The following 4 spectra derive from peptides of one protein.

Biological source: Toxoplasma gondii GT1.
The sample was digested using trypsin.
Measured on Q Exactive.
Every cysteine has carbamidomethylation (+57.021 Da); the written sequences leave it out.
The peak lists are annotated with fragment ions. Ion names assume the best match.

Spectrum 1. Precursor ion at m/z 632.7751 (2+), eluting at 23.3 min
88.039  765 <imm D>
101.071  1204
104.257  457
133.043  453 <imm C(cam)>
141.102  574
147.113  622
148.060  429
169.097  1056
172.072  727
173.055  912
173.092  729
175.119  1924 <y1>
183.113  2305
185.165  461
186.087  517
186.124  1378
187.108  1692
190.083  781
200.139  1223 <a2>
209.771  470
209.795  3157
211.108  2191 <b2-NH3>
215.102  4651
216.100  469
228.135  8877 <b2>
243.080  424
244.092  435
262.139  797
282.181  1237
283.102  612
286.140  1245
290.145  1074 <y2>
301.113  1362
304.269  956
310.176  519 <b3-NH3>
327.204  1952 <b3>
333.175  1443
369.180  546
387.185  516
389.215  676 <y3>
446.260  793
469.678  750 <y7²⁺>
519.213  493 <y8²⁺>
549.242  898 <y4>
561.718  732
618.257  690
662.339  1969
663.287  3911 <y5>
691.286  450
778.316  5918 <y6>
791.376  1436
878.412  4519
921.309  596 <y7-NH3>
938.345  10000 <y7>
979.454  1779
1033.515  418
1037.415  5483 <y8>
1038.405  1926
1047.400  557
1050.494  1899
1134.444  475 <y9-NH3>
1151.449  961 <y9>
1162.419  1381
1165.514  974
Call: LNVCDNCVDR
P(correct): 99%
Competing matches: none in contention
Likely co-fragmented peptide: VDATSETDIADK (2+, m/z 632.80): y1 147.113, b2 215.102, y2 262.139, b3 286.140, y3 333.175, b4 387.185, y4 446.260, y6 662.339, y7 791.376, y8 878.412, y9 979.454, y10 1050.494

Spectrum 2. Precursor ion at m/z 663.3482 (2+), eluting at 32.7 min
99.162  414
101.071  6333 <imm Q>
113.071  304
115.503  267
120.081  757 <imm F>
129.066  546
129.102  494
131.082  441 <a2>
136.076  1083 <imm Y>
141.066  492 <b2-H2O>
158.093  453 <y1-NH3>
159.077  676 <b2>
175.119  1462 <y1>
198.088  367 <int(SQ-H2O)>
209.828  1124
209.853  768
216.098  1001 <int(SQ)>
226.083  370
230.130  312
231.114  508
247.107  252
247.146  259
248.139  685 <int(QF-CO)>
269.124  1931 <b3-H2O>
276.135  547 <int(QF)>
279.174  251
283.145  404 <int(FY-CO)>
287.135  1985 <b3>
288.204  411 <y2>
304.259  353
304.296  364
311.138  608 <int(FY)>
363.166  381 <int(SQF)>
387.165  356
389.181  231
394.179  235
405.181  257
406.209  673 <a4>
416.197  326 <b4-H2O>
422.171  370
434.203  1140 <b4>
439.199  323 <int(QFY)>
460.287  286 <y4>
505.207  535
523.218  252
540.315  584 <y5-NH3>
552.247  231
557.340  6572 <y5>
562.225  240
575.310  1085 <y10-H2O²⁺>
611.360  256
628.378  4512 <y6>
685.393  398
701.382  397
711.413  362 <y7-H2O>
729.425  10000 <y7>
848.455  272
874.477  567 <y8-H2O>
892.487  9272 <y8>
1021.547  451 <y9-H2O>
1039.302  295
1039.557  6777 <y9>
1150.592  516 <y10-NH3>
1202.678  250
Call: ASQFYTAPTALR
P(correct): 99%
Competing matches: none in contention

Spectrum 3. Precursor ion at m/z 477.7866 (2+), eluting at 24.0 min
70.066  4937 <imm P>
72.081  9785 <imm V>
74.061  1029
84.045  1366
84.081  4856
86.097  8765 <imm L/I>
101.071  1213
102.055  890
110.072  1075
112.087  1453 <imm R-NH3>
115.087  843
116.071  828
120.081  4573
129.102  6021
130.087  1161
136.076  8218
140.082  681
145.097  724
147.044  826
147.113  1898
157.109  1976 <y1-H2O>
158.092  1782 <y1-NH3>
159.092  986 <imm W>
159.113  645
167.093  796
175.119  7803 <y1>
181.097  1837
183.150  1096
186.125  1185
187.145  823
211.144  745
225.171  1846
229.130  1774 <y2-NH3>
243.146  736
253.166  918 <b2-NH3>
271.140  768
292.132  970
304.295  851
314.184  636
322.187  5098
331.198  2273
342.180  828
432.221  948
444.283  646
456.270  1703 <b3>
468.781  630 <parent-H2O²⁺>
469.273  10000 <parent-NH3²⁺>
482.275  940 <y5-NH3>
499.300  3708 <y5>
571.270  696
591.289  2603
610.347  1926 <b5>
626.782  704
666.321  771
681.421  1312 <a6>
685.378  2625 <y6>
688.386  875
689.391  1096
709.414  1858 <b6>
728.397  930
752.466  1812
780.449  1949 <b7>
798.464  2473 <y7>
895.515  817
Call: RLWPGVAR
P(correct): 99%
Competing matches: none in contention

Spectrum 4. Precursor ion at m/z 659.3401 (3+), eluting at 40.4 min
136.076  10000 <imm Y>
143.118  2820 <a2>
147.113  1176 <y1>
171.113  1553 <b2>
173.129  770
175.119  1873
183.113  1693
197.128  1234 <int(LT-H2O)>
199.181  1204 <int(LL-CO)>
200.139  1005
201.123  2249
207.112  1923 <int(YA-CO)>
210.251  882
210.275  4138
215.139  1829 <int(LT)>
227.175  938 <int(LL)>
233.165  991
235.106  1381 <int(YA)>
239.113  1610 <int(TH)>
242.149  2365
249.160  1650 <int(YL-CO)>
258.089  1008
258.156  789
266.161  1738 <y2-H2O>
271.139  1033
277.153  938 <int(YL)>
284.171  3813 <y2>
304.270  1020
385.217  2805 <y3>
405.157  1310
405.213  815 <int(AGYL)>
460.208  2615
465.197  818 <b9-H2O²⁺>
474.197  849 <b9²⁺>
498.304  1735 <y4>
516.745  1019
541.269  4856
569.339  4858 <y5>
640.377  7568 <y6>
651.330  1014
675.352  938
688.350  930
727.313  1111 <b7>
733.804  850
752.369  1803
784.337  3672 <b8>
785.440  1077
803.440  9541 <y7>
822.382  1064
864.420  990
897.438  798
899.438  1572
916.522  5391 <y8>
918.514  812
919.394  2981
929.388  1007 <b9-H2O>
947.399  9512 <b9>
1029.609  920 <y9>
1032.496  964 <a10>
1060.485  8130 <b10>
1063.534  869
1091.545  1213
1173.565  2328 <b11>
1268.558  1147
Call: GLCHSTAGYLLYAALTHK
P(correct): 99%
Competing matches: none in contention

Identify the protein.
Acetyl-coenzyme A synthetase (TGGT1_266640, S7UHB7).

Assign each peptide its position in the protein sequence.
LNVCDNCVDR (132-141), GLCHSTAGYLLYAALTHK (329-346), ASQFYTAPTALR (407-418), RLWPGVAR (526-533).

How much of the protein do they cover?
Residues covered: 48; residues in the protein: 714; coverage: 7%.